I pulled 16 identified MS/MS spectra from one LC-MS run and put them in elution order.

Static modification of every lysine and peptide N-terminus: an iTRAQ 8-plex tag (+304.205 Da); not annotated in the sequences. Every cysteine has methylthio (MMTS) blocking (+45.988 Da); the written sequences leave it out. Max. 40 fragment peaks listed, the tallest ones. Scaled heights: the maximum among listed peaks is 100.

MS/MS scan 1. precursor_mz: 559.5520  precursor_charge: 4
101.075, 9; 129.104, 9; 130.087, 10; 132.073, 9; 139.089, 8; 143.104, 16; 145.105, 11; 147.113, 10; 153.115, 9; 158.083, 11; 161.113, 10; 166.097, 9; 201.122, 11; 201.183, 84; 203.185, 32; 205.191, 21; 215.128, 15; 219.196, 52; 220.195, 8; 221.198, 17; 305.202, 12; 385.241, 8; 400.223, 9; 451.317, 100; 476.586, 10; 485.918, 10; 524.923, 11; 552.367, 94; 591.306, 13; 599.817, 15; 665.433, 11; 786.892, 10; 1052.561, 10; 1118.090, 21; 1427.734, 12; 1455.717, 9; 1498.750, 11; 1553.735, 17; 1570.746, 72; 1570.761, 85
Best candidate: RGHREEEQEDLTK (prob. 0.90)
Elemental formula: C79[13C]14H155N29[15N]2O32
Precursor error: -3.4 ppm
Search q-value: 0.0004
Protein match: SWI/SNF complex subunit SMARCC2 (SMARCC2, Q8TAQ2)
Precursor neutral mass: 2234.179 Da
Assigned peaks: 451.32: y1+ | 485.92: b9+++ | 552.37: y2+ | 591.31: b7-NH3++ | 599.82: b7++ | 1052.56: b6-NH3+ | 1427.73: a9+ | 1455.72: b9+ | 1553.74: b10-NH3+ | 1570.75: b10+

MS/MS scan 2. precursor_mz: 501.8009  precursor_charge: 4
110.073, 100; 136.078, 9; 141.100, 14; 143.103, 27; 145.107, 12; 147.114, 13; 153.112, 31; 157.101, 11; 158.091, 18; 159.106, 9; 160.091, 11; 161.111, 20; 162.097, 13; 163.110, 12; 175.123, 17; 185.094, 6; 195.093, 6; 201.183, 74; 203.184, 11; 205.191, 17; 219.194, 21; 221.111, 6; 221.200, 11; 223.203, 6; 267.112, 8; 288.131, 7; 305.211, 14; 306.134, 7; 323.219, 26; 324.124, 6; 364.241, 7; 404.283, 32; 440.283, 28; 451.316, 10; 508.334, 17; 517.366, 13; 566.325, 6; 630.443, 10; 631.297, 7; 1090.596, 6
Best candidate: VILHGEHAVVHGK (prob. 0.90)
Elemental formula: C77[13C]14H150N26[15N]2O22
Precursor error: -7.2 ppm
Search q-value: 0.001
Protein match: Mevalonate kinase (MVK, Q03426)
Precursor neutral mass: 2003.174 Da
Assigned peaks: 110.07: H immonium | 305.21: cleaved tag | 404.28: b1+ | 451.32: y1+ | 508.33: y2+ | 517.37: b2+ | 630.44: b3+

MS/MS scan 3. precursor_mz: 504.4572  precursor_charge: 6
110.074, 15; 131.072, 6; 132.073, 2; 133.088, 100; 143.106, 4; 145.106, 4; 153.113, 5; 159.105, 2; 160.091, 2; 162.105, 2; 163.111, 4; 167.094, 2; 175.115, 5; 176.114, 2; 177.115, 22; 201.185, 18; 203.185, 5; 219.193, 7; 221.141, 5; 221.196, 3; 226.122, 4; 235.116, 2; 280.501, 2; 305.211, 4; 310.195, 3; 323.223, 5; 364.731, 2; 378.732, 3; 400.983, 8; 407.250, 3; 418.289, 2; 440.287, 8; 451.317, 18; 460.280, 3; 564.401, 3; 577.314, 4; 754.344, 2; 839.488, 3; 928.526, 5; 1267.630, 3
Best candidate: RASHTAPQVLFSHREPPLELK (prob. 0.90)
Elemental formula: C122[13C]14H221N39[15N]2O36
Precursor error: -4.6 ppm
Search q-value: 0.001
Protein match: Actin-related protein 2/3 complex subunit 2 (ARPC2, O15144)
Precursor neutral mass: 3020.700 Da
Assigned peaks: 305.21: cleaved tag | 310.20: b3++ | 451.32: y1+ | 564.40: y2+ | 928.53: b6+

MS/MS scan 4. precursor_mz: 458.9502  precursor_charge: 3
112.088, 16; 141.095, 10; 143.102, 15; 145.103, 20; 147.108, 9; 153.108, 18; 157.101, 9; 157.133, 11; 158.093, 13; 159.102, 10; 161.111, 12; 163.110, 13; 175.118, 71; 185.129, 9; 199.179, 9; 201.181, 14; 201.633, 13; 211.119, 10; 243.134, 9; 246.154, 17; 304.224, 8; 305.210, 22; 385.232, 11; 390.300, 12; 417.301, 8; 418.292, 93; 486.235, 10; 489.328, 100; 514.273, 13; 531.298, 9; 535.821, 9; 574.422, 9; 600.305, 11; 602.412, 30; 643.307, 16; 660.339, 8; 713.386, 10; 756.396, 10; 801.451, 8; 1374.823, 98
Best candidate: IALLEEARR (prob. 0.99)
Elemental formula: C53[13C]7H107N18[15N]O17
Precursor error: -0.7 ppm
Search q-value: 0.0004
Protein match: Ezrin (EZR, P15311)
Precursor neutral mass: 1373.829 Da
Assigned peaks: 112.09: R-NH3 immonium | 157.13: int. AL-CO | 158.09: y1-NH3+ | 175.12: y1+ | 185.13: int. AL | 201.63: y3++ | 243.13: int. LE | 305.21: cleaved tag | 385.23: y3-NH3+ | 390.30: a1+ | 418.29: b1+ | 489.33: b2+ | 514.27: y4-NH3+ | 531.30: y4+ | 574.42: a3+ | 602.41: b3+ | 643.31: y5-NH3+ | 660.34: y5+ | 756.40: y6-NH3+ | 1374.82: precursor+

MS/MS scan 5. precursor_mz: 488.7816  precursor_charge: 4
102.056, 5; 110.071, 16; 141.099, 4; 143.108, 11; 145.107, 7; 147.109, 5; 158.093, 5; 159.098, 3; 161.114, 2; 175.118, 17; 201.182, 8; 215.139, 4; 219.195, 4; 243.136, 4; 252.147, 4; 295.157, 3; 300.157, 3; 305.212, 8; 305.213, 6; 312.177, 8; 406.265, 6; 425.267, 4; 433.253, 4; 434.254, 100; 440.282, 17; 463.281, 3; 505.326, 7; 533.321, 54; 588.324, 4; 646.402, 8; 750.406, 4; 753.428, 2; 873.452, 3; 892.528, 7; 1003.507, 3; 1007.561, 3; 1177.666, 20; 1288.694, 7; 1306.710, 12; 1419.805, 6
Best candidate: TTAPRPDRVQTLHR (prob. 0.90)
Elemental formula: C76[13C]7H142N29[15N]O24
Precursor error: -2.3 ppm
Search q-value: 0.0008
Precursor neutral mass: 1951.097 Da
Assigned peaks: 110.07: H immonium | 158.09: y1-NH3+ | 175.12: y1+ | 295.16: y2-NH3+ | 305.21: cleaved tag | 312.18: y2+ | 406.27: b1+ | 425.27: y3+ | 753.43: y6+ | 892.53: y7-NH3+

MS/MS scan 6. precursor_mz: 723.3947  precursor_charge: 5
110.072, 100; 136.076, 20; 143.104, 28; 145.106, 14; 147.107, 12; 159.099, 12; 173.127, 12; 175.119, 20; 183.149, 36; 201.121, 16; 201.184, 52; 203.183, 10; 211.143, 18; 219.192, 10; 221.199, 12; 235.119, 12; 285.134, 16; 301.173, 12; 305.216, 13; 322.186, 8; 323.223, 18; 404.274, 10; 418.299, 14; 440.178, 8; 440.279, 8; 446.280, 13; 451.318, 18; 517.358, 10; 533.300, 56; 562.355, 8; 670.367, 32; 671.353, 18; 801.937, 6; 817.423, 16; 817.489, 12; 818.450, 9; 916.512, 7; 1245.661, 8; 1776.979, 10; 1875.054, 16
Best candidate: LNSVQSSERPLFLVHPIEGSTTVFHSLASR (prob. 0.90)
Elemental formula: C154[13C]7H258N45[15N]O48
Precursor error: +0.1 ppm
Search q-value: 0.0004
Protein match: Fatty acid synthase (FASN, P49327)
Precursor neutral mass: 3611.937 Da
Assigned peaks: 110.07: H immonium | 175.12: y1+ | 305.22: cleaved tag | 418.30: b1+ | 446.28: y4+ | 533.30: y5+ | 670.37: y6+ | 817.42: y7+ | 916.51: y8+ | 1875.05: b14+

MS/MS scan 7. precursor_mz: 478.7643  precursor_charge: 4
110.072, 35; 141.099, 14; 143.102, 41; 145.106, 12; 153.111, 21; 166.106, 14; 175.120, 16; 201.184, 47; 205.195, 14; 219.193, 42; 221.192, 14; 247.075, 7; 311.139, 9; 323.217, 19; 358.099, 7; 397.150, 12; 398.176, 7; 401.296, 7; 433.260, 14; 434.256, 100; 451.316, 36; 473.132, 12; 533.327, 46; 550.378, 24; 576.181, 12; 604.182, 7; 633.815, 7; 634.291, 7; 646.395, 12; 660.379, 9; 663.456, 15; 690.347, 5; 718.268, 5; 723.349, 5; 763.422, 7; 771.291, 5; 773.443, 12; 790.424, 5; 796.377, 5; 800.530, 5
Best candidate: EVLMDCAHLVK (prob. 0.99)
Elemental formula: C69[13C]14H142N20[15N]2O22S3
Precursor error: +2.1 ppm
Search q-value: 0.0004
Protein match: Coiled-coil domain-containing protein 25 (CCDC25, Q86WR0)
Precursor neutral mass: 1911.028 Da
Assigned peaks: 110.07: H immonium | 358.10: int. CAH | 434.26: b1+ | 451.32: y1+ | 533.33: b2+ | 550.38: y2+ | 633.82: y8++ | 646.40: b3+ | 663.46: y3+ | 690.35: y9++ | 800.53: y4+

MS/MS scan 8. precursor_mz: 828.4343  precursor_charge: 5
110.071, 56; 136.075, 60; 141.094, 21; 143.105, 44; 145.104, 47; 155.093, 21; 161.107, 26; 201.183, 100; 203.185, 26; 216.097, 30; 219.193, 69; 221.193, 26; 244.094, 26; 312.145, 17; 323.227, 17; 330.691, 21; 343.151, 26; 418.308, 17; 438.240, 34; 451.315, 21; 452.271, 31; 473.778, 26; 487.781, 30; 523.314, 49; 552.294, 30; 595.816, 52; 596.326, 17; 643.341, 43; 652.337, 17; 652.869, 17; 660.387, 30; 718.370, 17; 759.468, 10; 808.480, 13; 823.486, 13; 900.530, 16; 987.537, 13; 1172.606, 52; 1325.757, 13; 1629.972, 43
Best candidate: FAHTNVESLVNEYDDNGEGIILFRPSHLTNK (prob. 0.90)
Elemental formula: C170[13C]14H285N49[15N]2O57
Precursor error: -0.7 ppm
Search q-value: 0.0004
Protein match: Protein disulfide-isomerase A3 (PDIA3, P30101)
Precursor neutral mass: 4137.135 Da
Assigned peaks: 110.07: H immonium | 136.08: Y immonium | 216.10: int. TN | 244.09: int. NE | 330.69: b3++ | 438.24: b5++ | 451.32: y1+ | 487.78: b6++ | 523.31: b2+ | 552.29: b7++ | 595.82: b8++ | 643.34: b9-H2O++ | 660.39: b3+ | 900.53: y13++ | 1172.61: b8-H2O+ | 1629.97: y11+

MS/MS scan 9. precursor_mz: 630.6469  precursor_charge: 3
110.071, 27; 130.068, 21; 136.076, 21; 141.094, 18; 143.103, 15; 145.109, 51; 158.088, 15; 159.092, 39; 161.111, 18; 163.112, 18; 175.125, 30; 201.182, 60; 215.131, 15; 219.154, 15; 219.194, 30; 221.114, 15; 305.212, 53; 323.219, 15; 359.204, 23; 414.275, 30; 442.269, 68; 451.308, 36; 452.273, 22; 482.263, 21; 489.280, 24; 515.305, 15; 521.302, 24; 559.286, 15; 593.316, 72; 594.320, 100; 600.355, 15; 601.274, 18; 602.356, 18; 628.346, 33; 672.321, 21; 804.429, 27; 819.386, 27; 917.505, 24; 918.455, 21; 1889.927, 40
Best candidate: FCAFVQEAESRPR (prob. 0.90)
Elemental formula: C75[13C]7H128N23[15N]O23S2
Precursor error: -2.2 ppm
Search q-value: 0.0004
Protein match: Rho guanine nucleotide exchange factor 1 (ARHGEF1, Q92888)
Precursor neutral mass: 1888.919 Da
Assigned peaks: 305.21: cleaved tag | 452.27: b1+ | 515.31: y4+ | 601.27: b2+ | 672.32: b3+ | 819.39: b4+ | 918.46: b5+ | 1889.93: precursor+

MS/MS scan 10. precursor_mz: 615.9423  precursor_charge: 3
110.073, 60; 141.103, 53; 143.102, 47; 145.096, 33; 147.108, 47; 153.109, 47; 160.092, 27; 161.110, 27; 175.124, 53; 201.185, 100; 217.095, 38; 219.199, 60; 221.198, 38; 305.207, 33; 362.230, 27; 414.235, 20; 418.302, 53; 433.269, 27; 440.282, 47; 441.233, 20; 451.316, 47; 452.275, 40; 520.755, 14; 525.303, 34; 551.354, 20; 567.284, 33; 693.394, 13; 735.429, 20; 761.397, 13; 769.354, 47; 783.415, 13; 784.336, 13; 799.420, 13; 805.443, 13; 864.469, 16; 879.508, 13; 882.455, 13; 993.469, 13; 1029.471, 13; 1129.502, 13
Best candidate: LCSDLM[Oxidation]NCLHER (prob. 0.90)
Elemental formula: C66[13C]7H124N21[15N]O23S5
Precursor error: +1.7 ppm
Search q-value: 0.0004
Protein match: Protein kinase C and casein kinase substrate in neurons protein 2 (PACSIN2, Q9UNF0)
Precursor neutral mass: 1844.805 Da
Assigned peaks: 110.07: H immonium | 418.30: b1+ | 567.28: b2+ | 769.35: b4+ | 1029.47: b6+

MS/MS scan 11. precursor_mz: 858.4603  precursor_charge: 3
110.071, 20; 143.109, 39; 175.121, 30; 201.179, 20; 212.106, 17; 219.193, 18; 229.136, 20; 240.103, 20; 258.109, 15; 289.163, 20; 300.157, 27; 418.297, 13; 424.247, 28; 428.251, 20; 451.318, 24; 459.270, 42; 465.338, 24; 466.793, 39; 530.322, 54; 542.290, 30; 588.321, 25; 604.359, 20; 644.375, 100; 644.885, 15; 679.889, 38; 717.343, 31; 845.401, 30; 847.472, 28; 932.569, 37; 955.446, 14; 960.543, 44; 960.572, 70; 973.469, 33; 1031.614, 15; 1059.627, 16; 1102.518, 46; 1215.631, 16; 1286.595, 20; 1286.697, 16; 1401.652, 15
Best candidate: RTPMGIVLDALEQQEEGINR (prob. 0.99)
Elemental formula: C102[13C]7H185N32[15N]O36S
Precursor error: +0.2 ppm
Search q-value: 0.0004
Protein match: PRA1 family protein 3 (ARL6IP5, O75915)
Precursor neutral mass: 2572.359 Da
Assigned peaks: 175.12: y1+ | 258.11: int. EQ | 289.16: y2+ | 300.16: int. LDA | 424.25: b5++ | 459.27: y4+ | 530.32: b7++ | 588.32: y5+ | 644.38: b9++ | 679.89: b10++ | 717.34: y6+ | 845.40: y7+ | 847.47: b5+ | 932.57: a6+ | 955.45: y8-H2O+ | 960.57: b6+ | 973.47: y8+ | 1059.63: b7+ | 1102.52: y9+ | 1401.65: y12+

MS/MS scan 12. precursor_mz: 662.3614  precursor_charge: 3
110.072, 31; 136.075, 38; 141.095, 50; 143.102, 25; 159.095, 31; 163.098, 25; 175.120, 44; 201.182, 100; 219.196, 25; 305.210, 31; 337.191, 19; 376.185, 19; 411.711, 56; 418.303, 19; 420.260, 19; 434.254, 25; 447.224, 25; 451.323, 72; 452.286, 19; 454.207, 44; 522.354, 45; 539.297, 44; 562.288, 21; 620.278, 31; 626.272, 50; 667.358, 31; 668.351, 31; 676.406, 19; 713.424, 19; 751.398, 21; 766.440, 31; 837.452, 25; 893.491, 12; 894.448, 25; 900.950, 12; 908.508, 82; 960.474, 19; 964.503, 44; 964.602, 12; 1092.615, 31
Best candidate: CPSIAAAIAAVNALHGR (prob. 0.90)
Elemental formula: C78[13C]7H145N26[15N]O23S2
Precursor error: -1.5 ppm
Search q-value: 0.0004
Protein match: RNA-binding protein 39 (RBM39, Q14498)
Precursor neutral mass: 1984.062 Da
Assigned peaks: 110.07: H immonium | 175.12: y1+ | 454.21: b1+ | 620.28: b3-H2O+ | 667.36: y6+ | 766.44: y7+ | 908.51: y9+ | 964.50: b7+ | 1092.62: y11+

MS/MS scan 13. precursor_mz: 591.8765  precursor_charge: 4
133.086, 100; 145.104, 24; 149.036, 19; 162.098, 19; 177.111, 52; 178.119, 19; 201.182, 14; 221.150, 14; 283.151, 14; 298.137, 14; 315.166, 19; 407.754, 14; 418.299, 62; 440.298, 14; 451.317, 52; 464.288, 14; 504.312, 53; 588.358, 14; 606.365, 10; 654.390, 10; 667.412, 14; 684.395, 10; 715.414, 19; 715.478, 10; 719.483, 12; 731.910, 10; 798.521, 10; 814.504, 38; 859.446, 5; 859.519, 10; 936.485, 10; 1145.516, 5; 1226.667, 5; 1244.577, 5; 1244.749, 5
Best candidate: IPAEVLILNSIVLPHK (prob. 0.90)
Elemental formula: C97[13C]14H190N26[15N]2O27
Precursor error: +0.1 ppm
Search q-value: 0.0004
Protein match: Mannose-1-phosphate guanylyltransferase regulatory subunit alpha (GMPPA, Q96IJ6)
Precursor neutral mass: 2363.477 Da
Assigned peaks: 315.17: int. LNS | 418.30: b1+ | 451.32: y1+ | 798.52: y4+ | 814.50: b5+

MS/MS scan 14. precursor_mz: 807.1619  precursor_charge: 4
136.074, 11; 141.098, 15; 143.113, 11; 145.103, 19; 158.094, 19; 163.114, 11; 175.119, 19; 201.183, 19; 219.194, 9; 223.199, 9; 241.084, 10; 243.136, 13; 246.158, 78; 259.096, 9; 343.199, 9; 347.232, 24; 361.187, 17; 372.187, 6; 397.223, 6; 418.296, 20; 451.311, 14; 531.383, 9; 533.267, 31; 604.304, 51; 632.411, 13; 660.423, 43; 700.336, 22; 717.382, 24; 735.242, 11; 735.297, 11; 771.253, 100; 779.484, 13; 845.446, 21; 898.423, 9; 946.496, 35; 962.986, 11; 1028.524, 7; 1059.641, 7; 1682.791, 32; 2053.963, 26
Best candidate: SFSERFPEDGPELEEILTQLATADAR (prob. 0.90)
Elemental formula: C134[13C]7H221N36[15N]O49
Precursor error: +1.3 ppm
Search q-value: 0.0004
Protein match: Dipeptidyl peptidase 3 (DPP3, Q9NY33)
Precursor neutral mass: 3224.618 Da
Assigned peaks: 158.09: y1-NH3+ | 175.12: y1+ | 246.16: y2+ | 343.20: int. LTQ | 361.19: y3+ | 533.27: y5+ | 604.30: y6+ | 700.34: b9++ | 717.38: y7+ | 845.45: y8+ | 946.50: y9+ | 962.99: y18-NH3++ | 1682.79: b12+ | 2053.96: b15+

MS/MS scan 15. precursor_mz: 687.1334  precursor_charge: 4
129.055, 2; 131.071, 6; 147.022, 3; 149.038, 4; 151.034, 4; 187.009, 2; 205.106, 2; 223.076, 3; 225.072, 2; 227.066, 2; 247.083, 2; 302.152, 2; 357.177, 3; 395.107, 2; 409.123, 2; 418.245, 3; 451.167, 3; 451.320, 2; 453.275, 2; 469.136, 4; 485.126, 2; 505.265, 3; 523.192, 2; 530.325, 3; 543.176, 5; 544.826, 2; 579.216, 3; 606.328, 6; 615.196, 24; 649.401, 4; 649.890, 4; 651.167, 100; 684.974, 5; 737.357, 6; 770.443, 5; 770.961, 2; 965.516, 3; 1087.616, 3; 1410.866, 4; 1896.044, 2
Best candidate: TLRDPSLPLLELQDIMTSVSGR (prob. 0.90)
Elemental formula: C112[13C]7H205N32[15N]O38S
Precursor error: -0.2 ppm
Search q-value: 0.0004
Protein match: Acetyl-CoA carboxylase 1 (ACACA, Q13085)
Precursor neutral mass: 2744.504 Da
Assigned peaks: 302.15: y3-NH3+ | 418.25: y4+ | 505.27: y5+ | 606.33: y6+ | 649.40: b9++ | 737.36: y7+ | 770.44: b11++ | 1410.87: b10+ | 1896.04: b14+

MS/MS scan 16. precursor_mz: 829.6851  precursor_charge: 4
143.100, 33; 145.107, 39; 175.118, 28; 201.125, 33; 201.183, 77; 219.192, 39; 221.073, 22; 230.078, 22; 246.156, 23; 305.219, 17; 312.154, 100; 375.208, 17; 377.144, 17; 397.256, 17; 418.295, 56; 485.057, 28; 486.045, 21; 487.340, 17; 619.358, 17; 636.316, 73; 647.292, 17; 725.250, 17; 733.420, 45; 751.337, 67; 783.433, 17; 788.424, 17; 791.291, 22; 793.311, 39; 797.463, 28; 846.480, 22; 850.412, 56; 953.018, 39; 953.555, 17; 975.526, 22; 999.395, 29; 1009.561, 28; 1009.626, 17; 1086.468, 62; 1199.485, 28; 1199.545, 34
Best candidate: ISNGGLEEGKPVDLVLSCVDNFEAR (prob. 0.99)
Elemental formula: C129[13C]14H235N37[15N]2O46S2
Precursor error: +0.4 ppm
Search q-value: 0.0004
Protein match: Ubiquitin-like modifier-activating enzyme 5 (UBA5, Q9GZZ9)
Precursor neutral mass: 3314.711 Da
Assigned peaks: 175.12: y1+ | 246.16: y2+ | 312.15: int. PVD | 377.14: int. DNF | 418.30: b1+ | 636.32: y5+ | 733.42: b5+ | 751.34: y6+ | 797.46: b10++ | 850.41: y7+ | 953.02: b13++ | 975.53: b7+ | 999.40: y8+ | 1009.56: b14++

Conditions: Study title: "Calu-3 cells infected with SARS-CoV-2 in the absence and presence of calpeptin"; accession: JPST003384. The sample material stems from Homo sapiens. Conditions of this sample: strain: Calu-3; material: cells. Proteolytic enzyme: trypsin. Instrument | TripleTOF 5600.